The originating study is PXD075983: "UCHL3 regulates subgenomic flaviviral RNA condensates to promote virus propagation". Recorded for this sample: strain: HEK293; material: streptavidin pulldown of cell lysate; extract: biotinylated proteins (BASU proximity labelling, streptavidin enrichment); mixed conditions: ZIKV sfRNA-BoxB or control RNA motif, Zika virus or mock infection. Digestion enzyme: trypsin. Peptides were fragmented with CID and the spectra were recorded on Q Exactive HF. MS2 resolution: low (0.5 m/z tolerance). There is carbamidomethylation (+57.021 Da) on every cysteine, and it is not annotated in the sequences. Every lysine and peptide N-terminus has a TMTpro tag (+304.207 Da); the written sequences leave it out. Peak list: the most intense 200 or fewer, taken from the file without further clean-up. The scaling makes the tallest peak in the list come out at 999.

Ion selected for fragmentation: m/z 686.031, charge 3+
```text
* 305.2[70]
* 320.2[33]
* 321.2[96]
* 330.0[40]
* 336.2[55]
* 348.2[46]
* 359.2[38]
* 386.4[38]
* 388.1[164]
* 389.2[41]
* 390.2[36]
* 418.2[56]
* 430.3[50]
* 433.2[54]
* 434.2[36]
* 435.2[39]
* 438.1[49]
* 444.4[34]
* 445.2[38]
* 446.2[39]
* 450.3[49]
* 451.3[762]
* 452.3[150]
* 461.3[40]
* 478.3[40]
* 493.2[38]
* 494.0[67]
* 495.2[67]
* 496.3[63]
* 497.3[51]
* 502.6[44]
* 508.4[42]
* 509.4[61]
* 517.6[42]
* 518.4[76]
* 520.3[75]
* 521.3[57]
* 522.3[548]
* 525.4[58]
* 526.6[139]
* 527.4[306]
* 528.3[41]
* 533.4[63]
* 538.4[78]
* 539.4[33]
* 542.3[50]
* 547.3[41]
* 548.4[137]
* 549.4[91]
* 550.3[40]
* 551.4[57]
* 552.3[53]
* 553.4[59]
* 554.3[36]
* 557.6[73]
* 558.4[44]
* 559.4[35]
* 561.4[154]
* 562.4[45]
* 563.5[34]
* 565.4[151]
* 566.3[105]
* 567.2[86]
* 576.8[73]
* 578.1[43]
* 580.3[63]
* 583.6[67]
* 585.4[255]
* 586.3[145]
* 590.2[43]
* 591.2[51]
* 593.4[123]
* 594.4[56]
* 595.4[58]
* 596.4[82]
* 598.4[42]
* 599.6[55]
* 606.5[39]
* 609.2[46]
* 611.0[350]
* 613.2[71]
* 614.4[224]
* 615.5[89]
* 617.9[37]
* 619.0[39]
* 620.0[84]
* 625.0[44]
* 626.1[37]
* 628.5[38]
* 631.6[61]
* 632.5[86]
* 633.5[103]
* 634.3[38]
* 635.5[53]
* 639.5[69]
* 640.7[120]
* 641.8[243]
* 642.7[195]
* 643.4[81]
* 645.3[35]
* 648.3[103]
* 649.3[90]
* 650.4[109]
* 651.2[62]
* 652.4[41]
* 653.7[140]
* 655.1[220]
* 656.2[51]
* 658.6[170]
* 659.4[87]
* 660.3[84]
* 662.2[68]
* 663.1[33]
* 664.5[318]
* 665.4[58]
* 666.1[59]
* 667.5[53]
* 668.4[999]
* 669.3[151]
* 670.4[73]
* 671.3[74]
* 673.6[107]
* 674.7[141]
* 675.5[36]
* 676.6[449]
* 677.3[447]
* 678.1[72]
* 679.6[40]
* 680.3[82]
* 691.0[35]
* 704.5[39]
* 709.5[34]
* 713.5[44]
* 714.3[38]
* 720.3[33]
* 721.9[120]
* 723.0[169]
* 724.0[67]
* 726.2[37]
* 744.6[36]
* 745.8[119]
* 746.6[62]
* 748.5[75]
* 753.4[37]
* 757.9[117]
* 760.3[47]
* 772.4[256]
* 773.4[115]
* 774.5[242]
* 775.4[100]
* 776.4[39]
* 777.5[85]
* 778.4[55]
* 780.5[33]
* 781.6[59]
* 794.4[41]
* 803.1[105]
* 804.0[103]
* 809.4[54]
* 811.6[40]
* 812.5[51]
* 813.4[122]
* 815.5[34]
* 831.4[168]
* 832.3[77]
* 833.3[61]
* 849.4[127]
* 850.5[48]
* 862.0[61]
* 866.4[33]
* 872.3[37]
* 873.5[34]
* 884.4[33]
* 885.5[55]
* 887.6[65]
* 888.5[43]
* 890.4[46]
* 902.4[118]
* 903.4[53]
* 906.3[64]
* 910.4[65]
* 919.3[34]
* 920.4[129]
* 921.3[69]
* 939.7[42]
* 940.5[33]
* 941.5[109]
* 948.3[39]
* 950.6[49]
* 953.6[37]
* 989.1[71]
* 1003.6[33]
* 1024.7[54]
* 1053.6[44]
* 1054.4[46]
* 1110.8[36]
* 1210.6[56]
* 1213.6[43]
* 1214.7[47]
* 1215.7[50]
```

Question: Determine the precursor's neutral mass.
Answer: 2055.071 Da, found by subtracting 1.00728 from the m/z and multiplying the difference by 3.

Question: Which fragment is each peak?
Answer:
451.3 y1 +K
614.4 y2 +Y
774.5 y3 +C
887.6 y4 +L
561.4 b2 +QQ
658.6 b3 +P
772.4 b4 +N
641.8 b9^2
721.9 b10^2 +C
596.4 y2-H2O
585.4 b8^2 or y7-H2O^2
680.3 prec-H2O^3
452.3 y1 M+1
562.4 b2 M+1
615.5 y2 M+1
659.4 b3 M+1
773.4 b4 M+1
775.4 y3 M+1
888.5 y4 M+1

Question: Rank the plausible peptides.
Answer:
  QQPNPGNELCYK (0.99)

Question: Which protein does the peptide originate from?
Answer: Tubulin--tyrosine ligase-like protein 12 (TTLL12, Q14166), residues 89 to 100.

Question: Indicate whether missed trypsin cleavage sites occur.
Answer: Missed sites: 0.